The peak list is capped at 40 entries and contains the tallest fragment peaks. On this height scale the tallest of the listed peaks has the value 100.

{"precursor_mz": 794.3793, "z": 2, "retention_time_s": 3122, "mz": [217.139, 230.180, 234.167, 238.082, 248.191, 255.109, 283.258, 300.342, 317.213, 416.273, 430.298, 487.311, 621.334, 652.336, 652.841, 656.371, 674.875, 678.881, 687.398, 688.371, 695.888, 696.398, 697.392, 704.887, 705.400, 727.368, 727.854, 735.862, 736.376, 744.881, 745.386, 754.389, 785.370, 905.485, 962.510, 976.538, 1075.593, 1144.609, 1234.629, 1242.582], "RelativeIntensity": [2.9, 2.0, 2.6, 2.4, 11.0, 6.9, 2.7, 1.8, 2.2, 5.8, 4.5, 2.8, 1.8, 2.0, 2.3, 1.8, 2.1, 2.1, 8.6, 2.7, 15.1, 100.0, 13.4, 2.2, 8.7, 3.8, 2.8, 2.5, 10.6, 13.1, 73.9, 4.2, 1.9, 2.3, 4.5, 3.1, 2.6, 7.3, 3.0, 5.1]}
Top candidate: AR[Label:13C(6)]LS[Phospho]ASTASELS[Phospho]PK[Label:2H(4)] [very likely]
Modified residues: a heavy SILAC label on R2, phosphorylation on S4, phosphorylation on S12 and a SILAC label on K14
Formula: C53[13C]6H102[2H]4N18O28P2
Explained intensity: 36%
Bond coverage: 2 of 13
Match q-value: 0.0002
Protein: MAP7 domain-containing protein 1 (MAP7D1, Q3KQU3)
Position in protein: 449-462
Order not fixed by the main ion series: A1-R2, L3-S12, P13-K14
Matched peaks:
217.139 b2-NH3
230.180 y2-H2O
234.167 b2
248.191 y2
317.213 y3-H3PO4
416.273 b4-H3PO4
430.298 y4-H3PO4
487.311 b5-H3PO4
745.386 parent-H3PO4 2+
785.370 parent-H2O 2+
905.485 y9-H3PO4
962.510 b10-H3PO4
976.538 y10-H3PO4
1075.593 b11-H3PO4
1242.582 b12-H3PO4

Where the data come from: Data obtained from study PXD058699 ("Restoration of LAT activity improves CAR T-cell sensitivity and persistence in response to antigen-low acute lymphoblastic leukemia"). Species: Homo sapiens. Sample conditions: strain: Jurkat (CD22BBz CAR clone) co-incubated with NALM6; material: cells; time: 15 min co-incubation; extract: phosphopeptides (TiO2 and Fe-NTA enrichment); fraction: high pH fraction 11. Protease: trypsin. Data were collected with HCD fragmentation on Q Exactive HF-X.